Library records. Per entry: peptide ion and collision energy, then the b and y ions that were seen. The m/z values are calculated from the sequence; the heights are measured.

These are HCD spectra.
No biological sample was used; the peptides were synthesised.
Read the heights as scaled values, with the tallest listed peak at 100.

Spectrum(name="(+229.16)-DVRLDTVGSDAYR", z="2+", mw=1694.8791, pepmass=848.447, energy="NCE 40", data=[(175.119, 76, "y1+"), (338.182, 6, "y2+"), (345.197, 37, "b1+"), (409.219, 100, "y3+"), (444.266, 7, "b2+"), (600.367, 5, "b3+"), (644.341, 45, "b10++"), (668.300, 12, "y6+"), (676.352, 82, "y12++"), (679.859, 8, "b11++"), (767.368, 8, "y7+"), (828.478, 17, "b5+"), (868.416, 32, "y8+"), (983.443, 11, "y9+"), (1096.527, 12, "y10+"), (1287.674, 10, "b10+")])

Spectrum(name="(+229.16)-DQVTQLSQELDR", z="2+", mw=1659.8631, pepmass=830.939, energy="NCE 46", data=[(175.119, 100, "y1+"), (290.146, 9, "y2+"), (345.197, 91, "b1+"), (403.230, 16, "y3+"), (473.256, 82, "b2+"), (532.273, 5, "y4+"), (572.324, 42, "b3+"), (660.331, 3, "y5+"), (673.372, 24, "b4+"), (747.363, 6, "y6+"), (801.430, 27, "b5+"), (860.447, 4, "y7+"), (914.514, 5, "b6+"), (988.506, 2, "y8+"), (1001.547, 2, "b7+"), (1089.553, 4, "y9+"), (1188.622, 2, "y10+"), (1316.680, 3, "y11+")])

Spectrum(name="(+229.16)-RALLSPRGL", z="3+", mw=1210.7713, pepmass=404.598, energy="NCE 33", data=[(132.102, 13, "y1+"), (189.123, 17, "y2+"), (193.639, 27, "b1++"), (221.642, 7, "y4++"), (229.158, 13, "b2++"), (265.158, 6, "y5++"), (285.700, 10, "b3++"), (345.224, 3, "y3+"), (385.758, 63, "b5++"), (434.284, 5, "b6++"), (442.277, 61, "y4+"), (529.309, 100, "y5+"), (570.393, 3, "b3+"), (642.393, 42, "y6+"), (683.477, 2, "b4+"), (755.477, 12, "y7+"), (770.509, 3, "b5+"), (826.515, 9, "y8+")])

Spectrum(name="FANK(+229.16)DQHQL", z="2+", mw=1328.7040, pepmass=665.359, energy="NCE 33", data=[(260.160, 16, "y2+"), (397.219, 33, "y3+"), (525.278, 13, "y4+"), (535.783, 81, "b7++"), (556.307, 14, "y7++"), (599.812, 100, "b8++"), (690.414, 7, "b4+"), (805.441, 69, "b5+"), (933.499, 49, "b6+"), (1070.558, 13, "b7+")])

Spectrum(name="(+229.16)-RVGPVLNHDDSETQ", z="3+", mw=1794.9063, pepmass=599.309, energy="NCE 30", data=[(147.076, 46, "y1+"), (248.124, 51, "y2+"), (551.838, 13, "b8++"), (609.351, 32, "b9++"), (666.865, 37, "b10++"), (710.381, 19, "b11++"), (774.902, 100, "b12++"), (825.426, 27, "b13++")])

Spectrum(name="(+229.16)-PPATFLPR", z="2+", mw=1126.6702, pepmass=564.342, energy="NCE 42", data=[(175.119, 73, "y1+"), (272.172, 92, "y2+"), (327.223, 11, "b1+"), (385.256, 18, "y3+"), (401.235, 1, "y7++"), (495.313, 29, "b3+"), (532.324, 14, "y4+"), (596.361, 100, "b4+"), (633.372, 10, "y5+"), (704.409, 8, "y6+"), (743.429, 75, "b5+"), (801.462, 62, "y7+"), (856.513, 16, "b6+")])

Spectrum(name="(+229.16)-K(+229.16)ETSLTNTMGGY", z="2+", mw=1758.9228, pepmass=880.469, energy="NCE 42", data=[(182.081, 53, "y1+"), (239.103, 20, "y2+"), (296.124, 13, "y3+"), (559.845, 71, "b6++"), (587.428, 26, "b1+"), (616.866, 100, "b7++"), (667.390, 10, "b8++"), (716.471, 23, "b2+"), (817.518, 16, "b3+"), (904.550, 28, "b4+"), (1017.634, 15, "b5+"), (1118.682, 6, "b6+"), (1232.725, 10, "b7+")])

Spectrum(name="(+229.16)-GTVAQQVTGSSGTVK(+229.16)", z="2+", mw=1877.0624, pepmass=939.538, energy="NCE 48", data=[(287.192, 38, "b1+"), (376.276, 49, "y1+"), (388.239, 100, "b2+"), (475.344, 13, "y2+"), (487.308, 67, "b3+"), (558.345, 51, "b4+"), (576.392, 5, "y3+"), (633.413, 6, "y4+"), (686.403, 31, "b5+"), (720.445, 4, "y5+"), (807.477, 2, "y6+"), (814.462, 17, "b6+"), (864.499, 4, "y7+"), (913.530, 3, "b7+"), (965.547, 3, "y8+"), (1014.578, 1, "b8+")])

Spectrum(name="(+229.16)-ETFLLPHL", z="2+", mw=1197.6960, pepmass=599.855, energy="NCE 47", data=[(132.102, 1, "y1+"), (269.161, 37, "y2+"), (359.213, 24, "b1+"), (366.214, 6, "y3+"), (460.260, 54, "b2+"), (607.329, 100, "b3+"), (720.413, 62, "b4+"), (833.497, 10, "b5+")])

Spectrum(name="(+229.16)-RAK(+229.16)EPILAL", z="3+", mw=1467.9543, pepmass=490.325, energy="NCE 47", data=[(132.102, 79, "y1+"), (193.639, 12, "b1++"), (203.139, 39, "y2+"), (229.158, 3, "b2++"), (316.223, 4, "y3+"), (386.271, 16, "b1+"), (407.787, 19, "b3++"), (429.307, 9, "y4+"), (457.308, 18, "b2+"), (472.308, 76, "b4++"), (506.834, 4, "y7++"), (520.834, 100, "b5++"), (577.377, 44, "b6++"), (633.919, 8, "b7++"), (655.403, 4, "y6+"), (669.437, 3, "b8++"), (943.609, 5, "b4+")])

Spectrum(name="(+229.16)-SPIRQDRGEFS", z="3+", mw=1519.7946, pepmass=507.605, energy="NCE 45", data=[(106.050, 20, "y1+"), (253.118, 15, "y2+"), (317.202, 100, "b1+"), (342.224, 16, "b4++"), (406.253, 4, "b5++"), (463.766, 45, "b6++"), (497.739, 3, "y8++"), (527.339, 22, "b3+"), (570.328, 2, "b8++"), (595.283, 18, "y5+"), (602.807, 13, "y10++"), (634.849, 2, "b9++"), (710.310, 8, "y6+"), (838.369, 12, "y7+"), (926.526, 2, "b6+")])

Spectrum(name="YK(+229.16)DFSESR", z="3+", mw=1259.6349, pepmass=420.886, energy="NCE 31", data=[(175.119, 17, "y1+"), (261.168, 3, "b2++"), (262.151, 37, "y2+"), (313.151, 2, "y5++"), (318.681, 6, "b3++"), (391.194, 17, "y3+"), (478.226, 100, "y4+"), (521.328, 27, "b2+"), (549.293, 38, "y7++"), (625.294, 29, "y5+"), (636.355, 60, "b3+"), (740.321, 38, "y6+")])

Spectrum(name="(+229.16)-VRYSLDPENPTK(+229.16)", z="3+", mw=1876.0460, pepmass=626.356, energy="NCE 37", data=[(243.174, 2, "b2++"), (287.692, 7, "y3++"), (368.221, 2, "b4++"), (376.276, 8, "y1+"), (424.763, 2, "b5++"), (477.323, 8, "y2+"), (482.277, 100, "b6++"), (530.803, 3, "b7++"), (574.376, 21, "y3+"), (595.324, 7, "b8++"), (652.346, 5, "b9++"), (688.419, 6, "y4+"), (817.462, 1, "y5+"), (914.514, 10, "y6+"), (963.546, 6, "b6+")])